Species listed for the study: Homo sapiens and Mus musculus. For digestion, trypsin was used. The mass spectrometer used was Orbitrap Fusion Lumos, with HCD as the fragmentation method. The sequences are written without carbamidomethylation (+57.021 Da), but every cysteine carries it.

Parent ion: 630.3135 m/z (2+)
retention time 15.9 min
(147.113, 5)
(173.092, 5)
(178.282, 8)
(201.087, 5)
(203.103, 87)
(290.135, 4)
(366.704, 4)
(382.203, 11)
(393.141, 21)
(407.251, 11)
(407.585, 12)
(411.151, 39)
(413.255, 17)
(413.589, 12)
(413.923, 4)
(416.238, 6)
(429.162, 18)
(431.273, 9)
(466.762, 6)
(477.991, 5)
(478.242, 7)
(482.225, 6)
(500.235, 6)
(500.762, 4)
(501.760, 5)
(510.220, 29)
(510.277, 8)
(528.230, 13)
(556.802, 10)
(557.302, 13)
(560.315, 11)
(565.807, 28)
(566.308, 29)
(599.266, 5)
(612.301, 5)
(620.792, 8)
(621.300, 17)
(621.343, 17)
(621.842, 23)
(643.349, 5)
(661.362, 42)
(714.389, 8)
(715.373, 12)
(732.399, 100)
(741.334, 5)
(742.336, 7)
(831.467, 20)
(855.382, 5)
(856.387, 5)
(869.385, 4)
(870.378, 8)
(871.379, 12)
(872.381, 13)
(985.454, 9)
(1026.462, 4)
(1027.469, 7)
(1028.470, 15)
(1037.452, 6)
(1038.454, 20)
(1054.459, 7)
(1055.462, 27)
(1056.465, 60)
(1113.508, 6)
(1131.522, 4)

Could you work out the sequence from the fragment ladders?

The 2+ precursor ion, m/z 630.3135, has neutral mass 1258.612 Da.

y series, C-terminal residue first, counted from water plus a proton (19.018):
y1 147.113: +128.095 = K
y3 431.273: +284.160 = possibly Q + R
y4 560.315: +129.042 = E
y5 661.362: +101.047 = T
y6 732.399: +71.037 = A
y7 831.467: +99.068 = V
From: last y ion; to: whole peptide (MH+); difference: 428.15 = a gap (residues unknown)

We read the b series from the N-terminus, starting from a proton (1.007):
b? 429.162: +428.155 = a gap (residues unknown)
b? 528.230: +99.068 = V
b? 599.266: +71.036 = A
b? 985.454: +386.188 = a gap (residues unknown)
b? 1113.508: +128.054 = Q
What remains between the final b ion and the whole peptide (MH+, less water)? 128.10 = K

Across the two ladders, b 985.454 to the complement of y 431.273: 156.10 = R

Partial sequence: [428.155]VATERQK.

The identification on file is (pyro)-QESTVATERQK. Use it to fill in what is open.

Gap 428.155 -> (pyro)-QEST (428.154)
Whole peptide: calculated 1258.615 Da, measured 1258.612.

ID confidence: very high, 99%
What each peak is:
732.399: y6
661.362: y5
411.151: b4-H2O
510.220: b5-H2O
831.467: y7
429.162: b4
528.230: b5
715.373: y6-NH3
560.315: y4
431.273: y3
985.454: b9
510.277: y9 2+
714.389: y6-H2O
416.238: y7 2+
466.762: y8 2+
500.235: a5
1113.508: b10
501.760: y9-NH3 2+
147.113: y1
599.266: b6
643.349: y5-H2O
366.704: y6 2+